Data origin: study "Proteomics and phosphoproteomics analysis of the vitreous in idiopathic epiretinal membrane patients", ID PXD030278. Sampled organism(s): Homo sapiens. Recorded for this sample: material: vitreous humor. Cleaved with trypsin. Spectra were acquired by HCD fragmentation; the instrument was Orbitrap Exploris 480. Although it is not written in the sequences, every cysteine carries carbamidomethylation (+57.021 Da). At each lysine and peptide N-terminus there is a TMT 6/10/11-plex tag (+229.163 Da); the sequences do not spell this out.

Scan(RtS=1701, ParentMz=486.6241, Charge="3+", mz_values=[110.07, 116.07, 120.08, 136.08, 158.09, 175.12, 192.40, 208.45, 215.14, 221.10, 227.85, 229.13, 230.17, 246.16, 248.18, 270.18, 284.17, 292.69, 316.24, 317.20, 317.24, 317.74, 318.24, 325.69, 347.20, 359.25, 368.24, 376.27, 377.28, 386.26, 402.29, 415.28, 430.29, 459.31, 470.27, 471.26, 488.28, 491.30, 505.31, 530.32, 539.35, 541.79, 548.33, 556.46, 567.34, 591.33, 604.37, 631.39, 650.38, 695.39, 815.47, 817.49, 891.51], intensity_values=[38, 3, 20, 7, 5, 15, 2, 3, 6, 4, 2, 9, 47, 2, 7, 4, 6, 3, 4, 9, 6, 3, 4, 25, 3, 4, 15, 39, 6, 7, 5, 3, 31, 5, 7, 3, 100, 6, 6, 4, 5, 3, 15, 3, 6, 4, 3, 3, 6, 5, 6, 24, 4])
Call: SLHT[Dehydrated]LFGDK
P(correct): 90%
Chemical formula: C62[13C]8H110N14[15N]2O17 | Monoisotopic mass: 1456.8444 Da | Intensity explained: 49% | Source protein: Albumin (ALB, P02768) | Taxon: Homo sapiens
Annotation: 230.17 is whole tag; 376.27 is y1; 110.07 is immonium H; 430.29 is b2; 325.69 is b4^2; 120.08 is immonium F; 548.33 is y3; 317.20 is b1; 567.34 is b3; 284.17 is b3^2; 650.38 is b4; 491.30 is y2; 695.39 is y4; 539.35 is a3; 402.29 is a2; 530.32 is y3-H2O; 359.25 is y1-NH3; 891.51 is y6; 541.79 is b8^2; 246.16 is y2^2